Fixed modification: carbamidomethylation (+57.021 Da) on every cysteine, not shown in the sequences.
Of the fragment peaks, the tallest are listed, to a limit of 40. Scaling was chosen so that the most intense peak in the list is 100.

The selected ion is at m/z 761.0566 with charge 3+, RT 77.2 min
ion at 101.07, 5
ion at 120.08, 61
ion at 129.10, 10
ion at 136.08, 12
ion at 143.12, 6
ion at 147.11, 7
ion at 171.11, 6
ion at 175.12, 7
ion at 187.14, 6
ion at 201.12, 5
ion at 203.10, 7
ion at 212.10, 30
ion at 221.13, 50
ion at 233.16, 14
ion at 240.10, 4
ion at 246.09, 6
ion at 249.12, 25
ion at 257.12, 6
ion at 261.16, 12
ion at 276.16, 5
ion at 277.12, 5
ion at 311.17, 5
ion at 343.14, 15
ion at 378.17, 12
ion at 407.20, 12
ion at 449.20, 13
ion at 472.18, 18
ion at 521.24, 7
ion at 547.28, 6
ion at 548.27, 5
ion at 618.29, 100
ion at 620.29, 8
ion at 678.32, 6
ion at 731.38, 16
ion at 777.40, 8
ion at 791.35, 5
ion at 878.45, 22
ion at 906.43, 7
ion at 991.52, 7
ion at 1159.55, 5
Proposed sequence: TFEAVEGGIGDTLIFIPNMEK (99%)
Modifications: none
Elemental formula: C103H161N23O33S
Share of listed intensity explained: 82%
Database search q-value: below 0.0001
Measured neutral mass: 2280.148 Da
Residues the ladder does not order: T1-F2, E6-G8, I9-I14
Matched peaks:
ion at 101.07, 5 ?
ion at 120.08, 61 F immonium
ion at 129.10, 10 y_1-H2O
ion at 136.08, 12 ?
ion at 143.12, 6 int(AV-CO)
ion at 147.11, 7 y_1
ion at 171.11, 6 int(AV)
ion at 175.12, 7 ?
ion at 187.14, 6 ?
ion at 201.12, 5 ?
ion at 203.10, 7 ?
ion at 212.10, 30 int(PN)
ion at 221.13, 50 a_2
ion at 233.16, 14 int(IF-CO)
ion at 240.10, 4 ?
ion at 246.09, 6 int(NM)
ion at 249.12, 25 b_2
ion at 257.12, 6 ?
ion at 261.16, 12 int(IF)
ion at 276.16, 5 y_2
ion at 277.12, 5 int(FE)
ion at 311.17, 5 ?
ion at 343.14, 15 int(PNM)
ion at 378.17, 12 b_3
ion at 407.20, 12 y_3
ion at 449.20, 13 b_4
ion at 472.18, 18 int(PNME)
ion at 521.24, 7 y_4
ion at 547.28, 6 ?
ion at 548.27, 5 b_5
ion at 618.29, 100 y_5
ion at 620.29, 8 ?
ion at 678.32, 6 ?
ion at 731.38, 16 y_6
ion at 777.40, 8 ?
ion at 791.35, 5 b_8
ion at 878.45, 22 y_7
ion at 906.43, 7 ?
ion at 991.52, 7 ?
ion at 1159.55, 5 ?

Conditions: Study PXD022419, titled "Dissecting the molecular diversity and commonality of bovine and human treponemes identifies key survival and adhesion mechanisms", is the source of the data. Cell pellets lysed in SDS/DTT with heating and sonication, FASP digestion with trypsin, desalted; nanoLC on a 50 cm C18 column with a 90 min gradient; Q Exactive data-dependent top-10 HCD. The proteins were cleaved with trypsin. Run on Q Exactive.